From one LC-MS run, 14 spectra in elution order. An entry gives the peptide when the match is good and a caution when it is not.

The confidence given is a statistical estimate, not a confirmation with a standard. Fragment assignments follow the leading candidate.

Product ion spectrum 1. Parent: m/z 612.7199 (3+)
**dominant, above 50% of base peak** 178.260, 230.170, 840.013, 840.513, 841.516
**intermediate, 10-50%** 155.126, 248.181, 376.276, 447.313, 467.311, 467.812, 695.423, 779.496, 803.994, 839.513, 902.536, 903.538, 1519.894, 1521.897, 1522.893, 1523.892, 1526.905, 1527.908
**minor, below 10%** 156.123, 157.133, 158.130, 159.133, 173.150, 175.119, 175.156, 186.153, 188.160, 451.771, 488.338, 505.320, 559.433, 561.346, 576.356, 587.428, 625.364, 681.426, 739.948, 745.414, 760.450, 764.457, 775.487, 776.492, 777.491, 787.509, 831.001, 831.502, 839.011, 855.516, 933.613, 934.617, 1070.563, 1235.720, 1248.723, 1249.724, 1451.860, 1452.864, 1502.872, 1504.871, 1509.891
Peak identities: cleaved tag (230.170), y1 (376.276), y2 (447.313), b4^2+ (451.771), y4^2+ (467.311), y4^2+ 13C (467.812), a1 (559.433), y3 (576.356), b1 (587.428), b3 (787.509), b4 (902.536), b4 13C (903.538), y4 (933.613), y4 13C (934.617), y7 (1248.723), y7 13C (1249.724)
Leading candidate: (tmt)-K(tmt)AEDK(tmt)EAK(tmt) picked at isotope +1
Confidence in the match: very likely
Other contenders: none
PTMs: a TMT 6/10/11-plex tag on the N-terminus, a TMT 6/10/11-plex tag on K1, a TMT 6/10/11-plex tag on K5 and a TMT 6/10/11-plex tag on K8; Formula: C70[13C]16H147N15[15N]4O23; Matched intensity: 26%; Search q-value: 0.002

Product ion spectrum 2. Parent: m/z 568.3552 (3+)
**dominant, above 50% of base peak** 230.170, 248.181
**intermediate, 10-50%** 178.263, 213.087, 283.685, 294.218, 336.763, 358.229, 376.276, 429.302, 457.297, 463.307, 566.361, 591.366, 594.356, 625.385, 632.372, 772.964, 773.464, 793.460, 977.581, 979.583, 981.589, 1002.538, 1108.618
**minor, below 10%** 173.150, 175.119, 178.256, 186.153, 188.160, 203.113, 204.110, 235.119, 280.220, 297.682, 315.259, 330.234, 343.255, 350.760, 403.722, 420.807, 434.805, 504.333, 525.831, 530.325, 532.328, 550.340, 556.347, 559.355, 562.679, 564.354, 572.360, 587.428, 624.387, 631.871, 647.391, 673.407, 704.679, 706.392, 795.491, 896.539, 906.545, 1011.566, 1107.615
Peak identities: cleaved tag (230.170), b1^2+ (294.218), b2^2+ (350.760), y1 (376.276), b4^2+ (434.805), y2 (504.333), b6^2+ (556.347), b1 (587.428), y3 (591.366), y4 (706.392), y7 (1002.538)
Leading candidate: (tmt)-K(tmt)LPAQDSQK(tmt) picked at isotope +1
Confidence in the match: very likely
Other contenders: none
PTMs: a TMT 6/10/11-plex tag on the N-terminus, a TMT 6/10/11-plex tag on K1 and a TMT 6/10/11-plex tag on K9; Formula: C67[13C]12H135N16[15N]3O21; Matched intensity: 26%; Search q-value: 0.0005

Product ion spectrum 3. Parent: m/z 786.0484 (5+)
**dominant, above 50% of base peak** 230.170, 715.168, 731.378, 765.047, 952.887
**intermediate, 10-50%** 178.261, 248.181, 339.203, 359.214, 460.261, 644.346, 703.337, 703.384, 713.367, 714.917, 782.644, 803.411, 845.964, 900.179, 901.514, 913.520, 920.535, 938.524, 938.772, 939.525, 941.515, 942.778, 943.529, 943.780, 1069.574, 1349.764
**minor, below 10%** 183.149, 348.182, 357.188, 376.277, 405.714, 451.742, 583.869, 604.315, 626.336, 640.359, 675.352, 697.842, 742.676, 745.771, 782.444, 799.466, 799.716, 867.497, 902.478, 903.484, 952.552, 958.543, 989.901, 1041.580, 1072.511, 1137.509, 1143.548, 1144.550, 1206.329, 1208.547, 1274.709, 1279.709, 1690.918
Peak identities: cleaved tag (230.170), internal PLQ (339.203), b1 (359.214), y1 (376.277), b2 (460.261), b4-H2O (626.336), y7^2+ (640.359), b4 (644.346), a5 (703.384), b5-H2O (713.367), b5 (731.378), b14^3+ (745.771), precursor-NH3^5+ (782.444), precursor-NH3^5+ 13C (782.644), y11^2+ (845.964), a7 (913.520), y16^3+ (920.535), b13^2+ (939.525), b7 (941.515), y17^3+ (952.887), a8 (1041.580), b8 (1069.574), y7 (1279.709), y11 (1690.918)
Leading candidate: (tmt)-ETPSSPLQPPK(tmt)EQK(tmt)PNTVAC(cam)GK(tmt)EEK(tmt) picked at isotope +1
Confidence in the match: very likely
Other contenders: none
PTMs: a TMT 6/10/11-plex tag on the N-terminus, a TMT 6/10/11-plex tag on K11, a TMT 6/10/11-plex tag on K14, carbamidomethylation on C20, a TMT 6/10/11-plex tag on K22 and a TMT 6/10/11-plex tag on K25; Formula: C158[13C]20H295N38[15N]5O52S; Matched intensity: 47%; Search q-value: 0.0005

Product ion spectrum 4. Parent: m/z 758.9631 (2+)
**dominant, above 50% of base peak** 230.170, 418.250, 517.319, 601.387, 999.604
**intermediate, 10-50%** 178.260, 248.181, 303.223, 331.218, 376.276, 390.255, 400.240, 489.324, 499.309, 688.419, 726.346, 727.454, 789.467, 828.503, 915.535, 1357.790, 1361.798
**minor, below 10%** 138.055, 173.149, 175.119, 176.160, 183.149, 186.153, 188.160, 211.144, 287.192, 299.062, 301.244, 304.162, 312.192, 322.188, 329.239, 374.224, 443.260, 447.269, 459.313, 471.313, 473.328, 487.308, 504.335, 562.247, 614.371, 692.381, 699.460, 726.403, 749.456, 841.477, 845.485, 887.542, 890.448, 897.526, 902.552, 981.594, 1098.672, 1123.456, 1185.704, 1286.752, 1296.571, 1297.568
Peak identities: internal PL-CO (183.149), internal PL (211.144), cleaved tag (230.170), a1 (303.223), internal PLT (312.192), b1 (331.218), y1 (376.276), a2 (390.255), b2-H2O (400.240), b2 (418.250), y2-NH3 (487.308), a3 (489.324), b3-H2O (499.309), y2 (504.335), b3 (517.319), y3 (601.387), b4 (614.371), y4 (688.419), a5 (699.460), b5 (727.454), precursor-H2O^2+ (749.456), y5 (789.467), b6 (828.503), a7 (887.542), b7-H2O (897.526), y6 (902.552), b7 (915.535), y7-H2O (981.594), y7 (999.604), y8 (1098.672), y9 (1185.704)
Leading candidate: (tmt)-TSVPLTSPQK(tmt) picked at isotope +1
Confidence in the match: near certain
Other contenders: none
PTMs: a TMT 6/10/11-plex tag on the N-terminus and a TMT 6/10/11-plex tag on K10; Formula: C62[13C]8H120N14[15N]2O20; Matched intensity: 74%; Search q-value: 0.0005

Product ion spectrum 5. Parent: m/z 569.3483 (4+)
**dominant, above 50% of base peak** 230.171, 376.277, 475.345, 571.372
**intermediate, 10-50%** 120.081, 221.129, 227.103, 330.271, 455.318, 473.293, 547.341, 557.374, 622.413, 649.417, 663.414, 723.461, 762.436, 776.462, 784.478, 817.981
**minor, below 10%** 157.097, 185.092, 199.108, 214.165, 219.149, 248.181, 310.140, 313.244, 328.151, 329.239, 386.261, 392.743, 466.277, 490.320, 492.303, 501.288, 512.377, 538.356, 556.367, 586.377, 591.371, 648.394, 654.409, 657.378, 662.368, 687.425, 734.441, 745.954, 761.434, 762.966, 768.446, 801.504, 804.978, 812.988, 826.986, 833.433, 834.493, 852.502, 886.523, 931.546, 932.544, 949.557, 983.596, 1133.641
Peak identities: Imm-F (120.081), internal PS-CO (157.097), internal PS (185.092), internal PT (199.108), internal PE (227.103), cleaved tag (230.171), internal PET-H2O (310.140), internal PET (328.151), a1 (330.271), y1 (376.277), b5^2+ (392.743), b2 (455.318), y6-H2O^2+ (466.277), internal DK(tmt) (473.293), y2 (475.345), b3-H2O (538.356), b3 (556.367), b6^2+ (571.372), internal LDK(tmt) (586.377), y3 (622.413), b8-H2O^2+ (654.409), internal DK(tmt)PS (657.378), b8^2+ (663.414), internal TLDK(tmt) (687.425), y4 (723.461), y9^2+ (745.954), b10^2+ (776.462), b5 (784.478), b11-H2O^2+ (817.981), b11^2+ (826.986), y5-H2O (834.493), y5 (852.502), y6-H2O (931.546), y6-H2O 13C (932.544), y6 (949.557), y8 (1133.641)
Leading candidate: K(tmt)PTLDK(tmt)PSPETFVK(tmt)
Confidence in the match: likely
Other contenders: (tmt)-KPTLDK(tmt)PSPETFVK(tmt), long shot
Localization is not certain.

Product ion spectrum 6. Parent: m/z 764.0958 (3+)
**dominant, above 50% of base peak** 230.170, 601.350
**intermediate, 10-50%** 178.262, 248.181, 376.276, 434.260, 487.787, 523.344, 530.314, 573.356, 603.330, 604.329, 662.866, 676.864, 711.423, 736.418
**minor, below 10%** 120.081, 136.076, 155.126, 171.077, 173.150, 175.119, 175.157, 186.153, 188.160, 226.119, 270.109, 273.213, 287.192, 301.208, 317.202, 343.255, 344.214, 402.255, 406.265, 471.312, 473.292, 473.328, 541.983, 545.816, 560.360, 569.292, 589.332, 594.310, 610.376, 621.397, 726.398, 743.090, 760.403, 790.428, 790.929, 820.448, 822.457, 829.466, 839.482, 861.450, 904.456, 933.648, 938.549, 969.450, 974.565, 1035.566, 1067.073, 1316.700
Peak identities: Imm-F (120.081), cleaved tag (230.170), b1 (317.202), y1 (376.276), b5^2+ (487.787), y2 (523.344), b8^2+ (603.330), y3 (610.376), b9^2+ (676.864), y4 (711.423), b10^2+ (726.398), b11^2+ (790.428), b11^2+ 13C (790.929), y5-NH3 (822.457), y5 (839.482), y6 (938.549), b5 (974.565), y10 (1316.700)
Leading candidate: (tmt)-SANK(tmt)N(deam)GSSFVQTSFK(tmt)
Confidence in the match: very likely
Other contenders: (tmt)-SAN(deam)K(tmt)NGSSFVQTSFK(tmt), long shot
Localization is not certain.
PTMs: a TMT 6/10/11-plex tag on the N-terminus, a TMT 6/10/11-plex tag on K4, deamidation on N5 and a TMT 6/10/11-plex tag on K15; Formula: C93[13C]12H167N22[15N]3O31; Matched intensity: 30%; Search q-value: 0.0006

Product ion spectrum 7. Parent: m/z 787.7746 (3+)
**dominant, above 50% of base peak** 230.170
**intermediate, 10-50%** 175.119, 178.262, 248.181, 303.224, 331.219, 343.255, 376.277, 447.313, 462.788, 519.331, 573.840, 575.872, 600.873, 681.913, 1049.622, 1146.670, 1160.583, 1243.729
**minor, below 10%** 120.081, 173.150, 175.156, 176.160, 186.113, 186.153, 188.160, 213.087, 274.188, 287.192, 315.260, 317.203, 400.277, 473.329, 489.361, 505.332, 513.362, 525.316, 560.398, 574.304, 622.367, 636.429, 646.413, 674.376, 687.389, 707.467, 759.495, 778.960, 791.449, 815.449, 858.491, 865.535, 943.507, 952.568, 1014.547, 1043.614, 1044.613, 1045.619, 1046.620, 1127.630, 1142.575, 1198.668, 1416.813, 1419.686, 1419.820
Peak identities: y1 (175.119), cleaved tag (230.170), y2 (274.188), a1 (315.260), b1 (343.255), b2 (400.277), b3 (513.362), b7^2+ (600.873), y10-H2O (1142.575), y10 (1160.583)
Leading candidate: (tmt)-LGINK(tmt)TDPSTLTEEEVR picked at isotope +1
Confidence in the match: likely
Other contenders: none

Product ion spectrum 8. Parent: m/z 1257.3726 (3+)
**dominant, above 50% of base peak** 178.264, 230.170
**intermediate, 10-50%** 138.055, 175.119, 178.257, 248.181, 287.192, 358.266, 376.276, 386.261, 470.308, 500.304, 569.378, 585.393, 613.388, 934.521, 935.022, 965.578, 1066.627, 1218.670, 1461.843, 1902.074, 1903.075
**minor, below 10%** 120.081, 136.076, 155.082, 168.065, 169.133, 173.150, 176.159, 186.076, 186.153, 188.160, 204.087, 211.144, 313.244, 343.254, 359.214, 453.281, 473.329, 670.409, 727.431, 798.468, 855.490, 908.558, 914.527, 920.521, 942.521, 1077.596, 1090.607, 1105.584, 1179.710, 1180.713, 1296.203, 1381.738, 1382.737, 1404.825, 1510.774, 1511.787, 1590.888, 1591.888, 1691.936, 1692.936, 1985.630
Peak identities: Imm-Y (136.076), y1 (175.119), cleaved tag (230.170), b1 (287.192), a2 (358.266), b2 (386.261), y4-NH3 (453.281), y4 (470.308), b3 (500.304), y5 (569.378), a4 (585.393), b4 (613.388), b5 (670.409), b6 (727.431), b7 (798.468), b8 (855.490), y8 (908.558), a9 (914.527), b14^2+ (934.521), b14^2+ 13C (935.022), b9 (942.521), y9 (965.578), y10 (1066.627), a10 (1077.596), y29^3+ (1090.607), b10 (1105.584), y11 (1179.710), y11 13C (1180.713), b11 (1218.670), b12 (1381.738), b12 13C (1382.737), y13 (1404.825), y14 (1461.843), b13 (1510.774), b13 13C (1511.787), y15 (1590.888), y15 13C (1591.888), y16 (1691.936), y16 13C (1692.936), y18 (1902.074), y18 13C (1903.075)
Leading candidate: (tmt)-GVNIGGAGSYIYEK(tmt)PLTEGPQITGPIEVPVVR picked at isotope +1
Confidence in the match: near certain
Other contenders: none
PTMs: a TMT 6/10/11-plex tag on the N-terminus and a TMT 6/10/11-plex tag on K14; Formula: C166[13C]8H280N40[15N]2O50; Matched intensity: 63%; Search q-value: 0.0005

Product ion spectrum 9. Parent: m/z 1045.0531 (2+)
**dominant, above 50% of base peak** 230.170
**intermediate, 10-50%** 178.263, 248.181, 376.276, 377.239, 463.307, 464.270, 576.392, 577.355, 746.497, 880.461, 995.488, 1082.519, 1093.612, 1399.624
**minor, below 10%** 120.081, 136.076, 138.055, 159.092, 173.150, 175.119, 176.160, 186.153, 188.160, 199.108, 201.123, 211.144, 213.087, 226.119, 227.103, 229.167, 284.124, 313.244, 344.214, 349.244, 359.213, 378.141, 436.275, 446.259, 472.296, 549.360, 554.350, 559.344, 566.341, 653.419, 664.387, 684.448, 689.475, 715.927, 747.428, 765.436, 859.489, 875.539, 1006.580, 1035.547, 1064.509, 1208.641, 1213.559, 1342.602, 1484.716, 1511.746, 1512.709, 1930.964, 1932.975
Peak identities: Imm-F (120.081), internal SI (201.123), cleaved tag (230.170), a1 (349.244), y1 (376.276), b1 (377.239), a2 (436.275), b2-H2O (446.259), y2 (463.307), b2 (464.270), a3 (549.360), b3-H2O (559.344), y3 (576.392), b3 (577.355), b4 (664.387), y4 (689.475), y5 (746.497), b5-H2O (747.428), b5 (765.436), y6 (875.539), b6 (880.461), b7 (995.488), y7 (1006.580), precursor-H2O^2+ (1035.547), b8-H2O (1064.509), b8 (1082.519), y8 (1093.612), y9 (1208.641), b9 (1213.559), b10 (1342.602), b11 (1399.624), a12 (1484.716), y12 (1511.746), b12 (1512.709)
Leading candidate: (tmt)-FSISTDDSMEGILSK(tmt) picked at isotope +1
Confidence in the match: near certain
Other contenders: none
PTMs: a TMT 6/10/11-plex tag on the N-terminus and a TMT 6/10/11-plex tag on K15; Formula: C85[13C]8H152N18[15N]2O31S; Matched intensity: 72%; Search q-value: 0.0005

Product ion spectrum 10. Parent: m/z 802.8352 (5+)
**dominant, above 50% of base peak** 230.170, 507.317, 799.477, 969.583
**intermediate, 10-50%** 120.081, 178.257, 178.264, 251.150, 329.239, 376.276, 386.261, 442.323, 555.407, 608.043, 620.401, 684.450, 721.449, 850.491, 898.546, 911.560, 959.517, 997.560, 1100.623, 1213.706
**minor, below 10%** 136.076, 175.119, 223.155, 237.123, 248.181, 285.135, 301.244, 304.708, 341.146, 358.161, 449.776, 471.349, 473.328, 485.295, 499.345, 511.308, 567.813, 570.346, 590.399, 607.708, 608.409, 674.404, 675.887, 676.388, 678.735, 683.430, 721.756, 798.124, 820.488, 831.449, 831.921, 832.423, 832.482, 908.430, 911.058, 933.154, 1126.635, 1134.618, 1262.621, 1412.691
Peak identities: Imm-F (120.081), Imm-Y (136.076), internal LH-CO (223.155), cleaved tag (230.170), internal LH (251.150), internal HF (285.135), a1 (301.244), b1 (329.239), internal PDQ (341.146), internal LED (358.161), y1 (376.276), b2 (442.323), internal IK(tmt) (471.349), y2 (507.317), b3 (555.407), y7^2+ (567.813), internal K(tmt)PD (570.346), b12^3+ (607.708), b12^3+ 13C (608.043), internal HIK(tmt) (608.409), y3 (620.401), b10^2+ (675.887), b10^2+ 13C (676.388), internal IK(tmt)PD (683.430), b4 (684.450), y4 (721.449), b5 (799.477), y5-H2O (832.482), y5 (850.491), b6 (898.546), b12^2+ (911.058), b12^2+ 13C (911.560), b7 (969.583), y6 (997.560), b8 (1100.623), y7 (1134.618), b9 (1213.706)
Leading candidate: (tmt)-VILEDVAMLHIK(tmt)PDQFTYTSDHFETIMK(tmt) picked at isotope +1
Confidence in the match: near certain
Other contenders: none
PTMs: a TMT 6/10/11-plex tag on the N-terminus, a TMT 6/10/11-plex tag on K12 and a TMT 6/10/11-plex tag on K28; Formula: C175[13C]12H293N38[15N]3O51S2; Matched intensity: 81%; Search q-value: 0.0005

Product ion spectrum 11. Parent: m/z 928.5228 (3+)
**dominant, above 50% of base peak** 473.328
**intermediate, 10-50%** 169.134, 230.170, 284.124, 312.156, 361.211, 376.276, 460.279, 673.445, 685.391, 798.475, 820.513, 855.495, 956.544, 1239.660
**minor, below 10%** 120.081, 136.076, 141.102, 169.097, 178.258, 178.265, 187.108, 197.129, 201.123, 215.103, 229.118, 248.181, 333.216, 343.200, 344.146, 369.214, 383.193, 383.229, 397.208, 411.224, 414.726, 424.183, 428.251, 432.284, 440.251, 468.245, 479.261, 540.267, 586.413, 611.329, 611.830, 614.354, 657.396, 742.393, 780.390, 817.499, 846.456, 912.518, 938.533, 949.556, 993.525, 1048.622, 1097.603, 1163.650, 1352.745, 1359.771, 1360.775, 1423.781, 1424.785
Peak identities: Imm-F (120.081), internal PA-CO (141.102), internal PA (169.097), internal VP-CO (169.134), internal VD-CO (187.108), internal VP (197.129), internal SL (201.123), internal VD (215.103), internal DL (229.118), cleaved tag (230.170), internal PAD (284.124), internal PVD (312.156), a1 (333.216), internal ALGT (343.200), internal DVE (344.146), b1 (361.211), internal LGTP (369.214), y1 (376.276), internal APVD (383.193), internal PADL (397.208), internal PVDV (411.224), a2 (432.284), b2 (460.279), internal PADLA (468.245), y2 (473.328), internal PVDVE (540.267), y3 (586.413), b4 (614.354), a5 (657.396), y4 (673.445), b5 (685.391), b6 (798.475), y5 (820.513), b7 (855.495), b8-H2O (938.533), y6 (949.556), b8 (956.544), y7 (1048.622), y8 (1163.650), b11 (1239.660), b12 (1352.745), y10 (1359.771), y10 13C (1360.775), b13 (1423.781), b13 13C (1424.785)
Leading candidate: (tmt)-MVPGALGTPADLAPVDVEFSLPK(tmt) picked at isotope +1
Confidence in the match: near certain
Other contenders: none
PTMs: a TMT 6/10/11-plex tag on the N-terminus and a TMT 6/10/11-plex tag on K23; Formula: C122[13C]8H210N26[15N]2O36S; Matched intensity: 87%; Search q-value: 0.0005

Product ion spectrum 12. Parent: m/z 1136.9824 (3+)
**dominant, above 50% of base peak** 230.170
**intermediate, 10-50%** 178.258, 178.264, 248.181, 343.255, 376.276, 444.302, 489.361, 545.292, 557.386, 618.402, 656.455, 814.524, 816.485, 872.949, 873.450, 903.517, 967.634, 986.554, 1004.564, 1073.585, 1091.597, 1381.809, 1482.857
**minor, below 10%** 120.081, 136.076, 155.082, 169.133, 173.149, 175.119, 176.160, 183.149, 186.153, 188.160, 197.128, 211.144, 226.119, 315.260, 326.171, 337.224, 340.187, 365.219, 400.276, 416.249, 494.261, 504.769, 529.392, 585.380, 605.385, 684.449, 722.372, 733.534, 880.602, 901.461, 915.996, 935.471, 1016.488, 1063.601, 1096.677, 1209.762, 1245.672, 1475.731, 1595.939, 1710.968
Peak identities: Imm-F (120.081), internal PG (155.082), internal PL-CO (183.149), internal PL (211.144), cleaved tag (230.170), a1 (315.260), internal PLE (340.187), b1 (343.255), internal PGPL (365.219), y1 (376.276), b2 (444.302), internal PGPLE (494.261), a3 (529.392), b3 (557.386), y6^2+ (605.385), b4 (656.455), y2 (733.534), b5 (816.485), y3 (880.602), b6 (903.517), y4 (967.634), b7-H2O (986.554), b7 (1004.564), a8 (1063.601), b8-H2O (1073.585), b8 (1091.597), y5 (1096.677), y6 (1209.762), b10 (1245.672), y8 (1381.809), y9 (1482.857), y10 (1595.939), y11 (1710.968)
Leading candidate: (tmt)-LTLVC(cam)STSPGPLELDLTGDLESFK(tmt)K(tmt) picked at isotope +1
Confidence in the match: very likely
Other contenders: none
PTMs: a TMT 6/10/11-plex tag on the N-terminus, carbamidomethylation on C5, a TMT 6/10/11-plex tag on K24 and a TMT 6/10/11-plex tag on K25; Formula: C144[13C]12H258N31[15N]3O47S; Matched intensity: 63%; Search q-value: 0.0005

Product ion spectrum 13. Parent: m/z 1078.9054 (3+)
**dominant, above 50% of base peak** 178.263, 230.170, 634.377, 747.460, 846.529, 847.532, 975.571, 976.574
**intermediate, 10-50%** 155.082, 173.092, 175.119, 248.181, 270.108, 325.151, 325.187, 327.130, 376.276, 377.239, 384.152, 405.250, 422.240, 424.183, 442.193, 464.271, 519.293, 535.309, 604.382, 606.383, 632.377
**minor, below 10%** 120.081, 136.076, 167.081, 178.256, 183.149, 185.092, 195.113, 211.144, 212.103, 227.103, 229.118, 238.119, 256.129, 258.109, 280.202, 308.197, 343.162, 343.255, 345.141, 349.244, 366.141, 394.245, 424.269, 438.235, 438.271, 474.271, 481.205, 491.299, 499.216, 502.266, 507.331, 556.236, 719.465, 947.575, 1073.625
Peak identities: Imm-F (120.081), y2-H2O (155.082), internal PS-H2O (167.081), y2 (173.092), internal PL-CO (183.149), internal PS (185.092), internal PP (195.113), internal PL (211.144), internal GGP (212.103), internal EP (227.103), internal VE (229.118), cleaved tag (230.170), internal PSA-H2O (238.119), internal PSA (256.129), internal QE (258.109), y3-H2O (270.108), internal PPL (308.197), internal PLN (325.187), y4-H2O (327.130), internal PSAS (343.162), y4 (345.141), a1 (349.244), b1 (377.239), internal PPPL (405.250), internal PPLN (422.240), y5-H2O (424.183), internal PLNL (438.271), y5 (442.193), b2 (464.271), y6-H2O (481.205), y6 (499.216), internal PPPLN (519.293), b3 (535.309), y7 (556.236), a4 (606.383), internal PPPLNL (632.377), b4 (634.377), a5 (719.465), b5 (747.460), b6 (846.529), b6 13C (847.532), a7 (947.575), b7 (975.571), b7 13C (976.574)
Leading candidate: (tmt)-FSAVLVEPPPLNLPSASLSSQELAGGPGDGP picked at isotope +2
Confidence in the match: very likely
Other contenders: none
PTMs: a TMT 6/10/11-plex tag on the N-terminus; Formula: C142[13C]4H231N34[15N]O47; Matched intensity: 81%; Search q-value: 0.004

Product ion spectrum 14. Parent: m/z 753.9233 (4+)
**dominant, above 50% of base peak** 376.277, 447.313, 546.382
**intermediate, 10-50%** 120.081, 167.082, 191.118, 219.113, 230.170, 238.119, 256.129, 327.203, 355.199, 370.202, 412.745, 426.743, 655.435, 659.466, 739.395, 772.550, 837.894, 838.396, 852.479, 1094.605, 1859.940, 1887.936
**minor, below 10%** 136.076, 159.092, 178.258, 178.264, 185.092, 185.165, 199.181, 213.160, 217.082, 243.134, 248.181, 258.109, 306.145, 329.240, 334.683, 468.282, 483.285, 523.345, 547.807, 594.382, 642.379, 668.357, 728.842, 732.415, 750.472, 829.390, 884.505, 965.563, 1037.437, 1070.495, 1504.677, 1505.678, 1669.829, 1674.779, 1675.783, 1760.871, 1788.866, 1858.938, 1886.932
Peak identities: Imm-F (120.081), internal PS-H2O (167.082), internal PS (185.092), internal LV-CO (185.165), a2 (191.118), internal LV (213.160), internal SE (217.082), b2 (219.113), cleaved tag (230.170), internal PSA-H2O (238.119), internal EL (243.134), internal PSA (256.129), internal QE (258.109), b3 (306.145), internal VPSA (355.199), y1 (376.277), y2 (447.313), internal PSAVL (468.282), y3 (546.382), y4 (659.466), y5 (772.550), b15^2+ (837.894), b15^2+ 13C (838.396), b9 (1037.437), b13 (1504.677), b13 13C (1505.678), b15 (1674.779), b15 13C (1675.783), a17 (1858.938), a17 13C (1859.940), b17 (1886.932), b17 13C (1887.936)
Leading candidate: AFSEADMERPLQELGLVPSAVLIVAK(tmt)
Confidence in the match: very likely
Other contenders: none
PTMs: a TMT 6/10/11-plex tag on K26; Formula: C133[13C]4H227N32[15N]O40S; Matched intensity: 68%; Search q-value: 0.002

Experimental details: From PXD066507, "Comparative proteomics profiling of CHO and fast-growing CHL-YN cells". Organism of origin: Cricetulus griseus. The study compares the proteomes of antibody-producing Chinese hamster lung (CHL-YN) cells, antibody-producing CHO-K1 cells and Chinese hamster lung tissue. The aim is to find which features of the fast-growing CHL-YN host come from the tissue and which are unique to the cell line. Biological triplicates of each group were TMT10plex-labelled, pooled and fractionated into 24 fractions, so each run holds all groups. RIPA lysis, DTT/iodoacetamide, SP3 cleanup, on-bead trypsin digestion, TMT10plex labelling, pooling, basic reversed-phase fractionation into 24 fractions; nanoLC C18 90 min gradient, Orbitrap Fusion Lumos, data-dependent top-15 HCD MS2. The sample: tmt channels: CHO-K1-IgG cells, CHL-YN-IgG cells, lung tissue (triplicates); fraction: 12. Peptides were produced with trypsin as the protease. Which instrument and fragmentation? Orbitrap Fusion Lumos and HCD.